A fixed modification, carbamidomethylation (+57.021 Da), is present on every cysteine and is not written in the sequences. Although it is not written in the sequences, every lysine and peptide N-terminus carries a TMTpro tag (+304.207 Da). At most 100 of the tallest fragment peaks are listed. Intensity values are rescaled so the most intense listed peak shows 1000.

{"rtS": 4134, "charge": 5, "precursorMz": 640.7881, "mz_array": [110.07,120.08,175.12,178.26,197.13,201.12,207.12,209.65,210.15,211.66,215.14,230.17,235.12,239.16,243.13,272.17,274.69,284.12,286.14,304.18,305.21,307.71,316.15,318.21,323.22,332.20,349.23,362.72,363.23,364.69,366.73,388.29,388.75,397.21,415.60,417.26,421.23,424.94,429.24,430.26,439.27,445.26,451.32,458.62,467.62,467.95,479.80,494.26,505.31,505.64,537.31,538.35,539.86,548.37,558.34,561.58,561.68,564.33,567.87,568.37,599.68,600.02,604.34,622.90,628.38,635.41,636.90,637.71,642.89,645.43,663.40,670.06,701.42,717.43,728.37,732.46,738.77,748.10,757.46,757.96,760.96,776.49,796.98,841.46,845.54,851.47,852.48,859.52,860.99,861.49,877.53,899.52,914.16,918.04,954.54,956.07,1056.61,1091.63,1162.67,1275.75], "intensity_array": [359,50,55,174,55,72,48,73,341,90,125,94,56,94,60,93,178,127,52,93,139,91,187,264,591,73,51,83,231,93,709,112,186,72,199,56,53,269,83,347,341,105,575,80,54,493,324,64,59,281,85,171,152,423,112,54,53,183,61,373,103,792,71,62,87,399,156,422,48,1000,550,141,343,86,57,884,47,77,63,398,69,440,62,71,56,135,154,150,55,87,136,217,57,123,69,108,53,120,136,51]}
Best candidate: VKLEGHELPADLPPHLIPPSK 0.99
Elemental formula: C130[13C]21H246N30[15N]6O38
Theoretical neutral mass: 3198.8950 Da
Error: +2.8 ppm
Backbone bonds with an ion: 15 of 20
Species: Mus musculus
Order not shown by the fragments: V1-E4, P9-A10, P14-H15
Fragment annotation:
110.07  Imm-H
207.12  internal PH-CO
215.14  internal LE-CO
235.12  internal PH
243.13  internal LE
284.12  internal PAD
305.21  intact tag
318.21  y3++
366.73  y4++
397.21  internal LPAD
424.94  b6+++
445.26  internal LPPH
451.32  y1+
467.95  b7+++
494.26  internal PADLP
505.64  b8+++
538.35  y2+
539.86  b4++
558.34  internal PPHLI
561.68  b10+++
568.37  b5++
600.02  b11+++
628.38  b6-NH3++
635.41  y3+
636.90  b6++
637.71  b12+++
670.06  b13+++
701.42  b7++
732.46  y4+
748.10  b15+++
757.96  b8++
845.54  y5+
899.52  b11++
956.07  b12++

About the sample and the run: The sample was taken from Mus musculus. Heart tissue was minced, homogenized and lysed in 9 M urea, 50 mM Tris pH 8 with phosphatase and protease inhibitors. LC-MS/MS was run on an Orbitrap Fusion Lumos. Sample conditions: material: heart. Proteolysis was carried out with trypsin. The instrument was Orbitrap Fusion Lumos, and the fragmentation method was HCD.